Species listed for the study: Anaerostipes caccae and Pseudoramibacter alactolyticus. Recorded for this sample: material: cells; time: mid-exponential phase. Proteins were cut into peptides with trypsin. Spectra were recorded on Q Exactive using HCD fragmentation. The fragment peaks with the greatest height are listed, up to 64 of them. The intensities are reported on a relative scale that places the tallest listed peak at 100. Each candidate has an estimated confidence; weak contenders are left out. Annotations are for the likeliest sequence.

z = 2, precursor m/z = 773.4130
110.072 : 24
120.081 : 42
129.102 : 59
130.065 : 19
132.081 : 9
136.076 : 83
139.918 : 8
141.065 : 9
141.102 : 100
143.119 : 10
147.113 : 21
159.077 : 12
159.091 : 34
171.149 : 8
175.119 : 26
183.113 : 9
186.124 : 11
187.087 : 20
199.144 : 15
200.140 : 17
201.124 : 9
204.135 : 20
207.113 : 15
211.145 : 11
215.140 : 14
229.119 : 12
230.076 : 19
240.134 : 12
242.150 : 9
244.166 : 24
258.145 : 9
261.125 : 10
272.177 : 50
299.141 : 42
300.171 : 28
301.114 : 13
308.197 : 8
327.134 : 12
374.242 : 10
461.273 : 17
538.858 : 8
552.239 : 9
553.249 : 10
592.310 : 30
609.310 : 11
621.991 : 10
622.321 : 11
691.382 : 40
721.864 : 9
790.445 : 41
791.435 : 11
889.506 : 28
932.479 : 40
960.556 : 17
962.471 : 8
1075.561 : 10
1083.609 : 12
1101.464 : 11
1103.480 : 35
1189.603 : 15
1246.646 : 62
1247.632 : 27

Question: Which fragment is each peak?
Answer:
147.113	y1
204.135	y2
374.242	y4
461.273	y5
592.310	y6
691.382	y7
790.445	y8
960.556	y10
1246.646	y13
300.171	b2
129.102	y1-H2O
186.124	y2-H2O
272.177	a2
240.134	int SGI-H2O
258.145	int SGI
301.114	int NDA
159.091	imm(W)

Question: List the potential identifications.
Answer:
1. LWGNDAVVVMSGIGK - 99%

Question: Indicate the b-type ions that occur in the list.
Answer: b2.